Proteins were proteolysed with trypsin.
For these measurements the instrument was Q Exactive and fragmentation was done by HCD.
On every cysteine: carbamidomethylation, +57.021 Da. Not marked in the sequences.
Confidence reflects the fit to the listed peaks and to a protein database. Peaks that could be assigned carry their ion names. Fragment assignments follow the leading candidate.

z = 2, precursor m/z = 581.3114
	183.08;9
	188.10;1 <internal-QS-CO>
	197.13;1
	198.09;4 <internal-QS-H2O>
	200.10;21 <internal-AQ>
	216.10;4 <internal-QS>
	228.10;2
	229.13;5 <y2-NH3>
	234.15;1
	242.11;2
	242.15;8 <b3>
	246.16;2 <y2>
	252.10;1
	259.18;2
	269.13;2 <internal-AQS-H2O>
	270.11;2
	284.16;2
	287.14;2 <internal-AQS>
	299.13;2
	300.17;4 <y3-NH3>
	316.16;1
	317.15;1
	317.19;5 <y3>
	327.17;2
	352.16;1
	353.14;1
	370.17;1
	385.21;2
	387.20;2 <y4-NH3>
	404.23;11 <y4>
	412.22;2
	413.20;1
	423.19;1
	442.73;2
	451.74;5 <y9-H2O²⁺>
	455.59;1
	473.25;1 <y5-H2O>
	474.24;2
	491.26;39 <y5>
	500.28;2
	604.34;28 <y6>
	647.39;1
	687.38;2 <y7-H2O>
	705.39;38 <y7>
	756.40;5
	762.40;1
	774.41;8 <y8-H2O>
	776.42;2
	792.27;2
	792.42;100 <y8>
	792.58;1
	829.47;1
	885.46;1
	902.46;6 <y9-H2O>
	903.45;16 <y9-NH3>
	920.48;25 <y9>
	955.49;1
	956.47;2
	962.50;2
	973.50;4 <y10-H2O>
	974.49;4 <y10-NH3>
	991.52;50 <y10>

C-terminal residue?
Arginine, i.e. R.

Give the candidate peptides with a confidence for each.
AVAQSTLSSAAR (strong, 90%)

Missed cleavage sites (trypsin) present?
Zero missed sites.

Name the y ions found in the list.
y2, y3, y4, y5, y6, y7, y8, y9 and y10.

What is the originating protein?
Dynein heavy chain (LMXM_14_1060, E9APV2), residues 2558 to 2569.

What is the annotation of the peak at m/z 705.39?
At m/z 705.39: y7, corresponding to the last 7 residues (TLSSAAR), charge 1+.